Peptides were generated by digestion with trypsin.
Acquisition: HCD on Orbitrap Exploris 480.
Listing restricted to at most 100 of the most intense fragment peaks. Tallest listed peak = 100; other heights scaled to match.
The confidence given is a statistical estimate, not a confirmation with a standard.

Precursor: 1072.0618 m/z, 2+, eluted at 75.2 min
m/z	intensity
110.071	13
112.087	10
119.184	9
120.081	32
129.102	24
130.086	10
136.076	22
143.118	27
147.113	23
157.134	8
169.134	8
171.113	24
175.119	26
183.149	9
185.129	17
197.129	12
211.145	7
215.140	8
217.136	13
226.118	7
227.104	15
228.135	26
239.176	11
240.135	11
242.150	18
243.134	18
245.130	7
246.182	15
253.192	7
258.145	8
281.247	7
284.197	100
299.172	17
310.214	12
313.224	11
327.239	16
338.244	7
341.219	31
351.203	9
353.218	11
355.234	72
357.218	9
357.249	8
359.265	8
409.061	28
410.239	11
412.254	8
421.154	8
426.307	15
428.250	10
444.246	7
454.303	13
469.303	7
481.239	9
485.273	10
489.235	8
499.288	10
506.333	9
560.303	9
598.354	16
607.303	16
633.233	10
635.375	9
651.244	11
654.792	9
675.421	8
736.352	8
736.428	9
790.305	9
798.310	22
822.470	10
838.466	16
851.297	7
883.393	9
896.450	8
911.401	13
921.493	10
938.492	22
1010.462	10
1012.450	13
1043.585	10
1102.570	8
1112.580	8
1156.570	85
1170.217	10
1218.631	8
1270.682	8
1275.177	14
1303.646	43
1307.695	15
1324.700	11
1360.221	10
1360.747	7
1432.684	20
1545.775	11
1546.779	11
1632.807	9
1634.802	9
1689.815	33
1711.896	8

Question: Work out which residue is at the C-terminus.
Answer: Lysine, symbol K.

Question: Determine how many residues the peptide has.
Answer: 19 residues long.

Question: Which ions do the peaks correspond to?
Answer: 147.11 y_1; 246.18 y_2; 359.27 y_3; 506.33 y_4; 635.38 y_5; 736.43 y_6; 896.45 y_7; 1156.57 y_9; 1303.65 y_10; 1432.68 y_11; 1545.78 y_12; 1632.81 y_13; 1689.82 y_14; 171.11 b_2; 284.20 b_3; 355.23 b_4; 454.30 b_5; 598.35 b_7; 129.10 y_1-H2O; 130.09 y_1-NH3; 822.47 b_9-H2O; 143.12 a_2; 327.24 a_4; 426.31 a_5; 157.13 internal IA-CO; 185.13 internal IA; 215.14 internal LE-CO; 228.14 internal AVG; 240.14 internal GSL-H2O; 243.13 internal LE; 245.13 internal FP; 258.15 internal GSL; 341.22 internal IAVG; 421.15 internal PYC[Carbamidomethyl]; 651.24 internal PYC[Carbamidomethyl]TE; 798.31 internal PYC[Carbamidomethyl]TEF; 120.08 Imm-F; 136.08 Imm-Y; 1546.78 y_12 iso1

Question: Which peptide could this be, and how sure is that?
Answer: GIIAVGSLEFPYC[Carbamidomethyl]TEFLVK - 99%

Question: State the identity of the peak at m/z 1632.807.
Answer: m/z 1632.807 is y_13: the last 13 residues (SLEFPYCTEFLVK), charge 1+.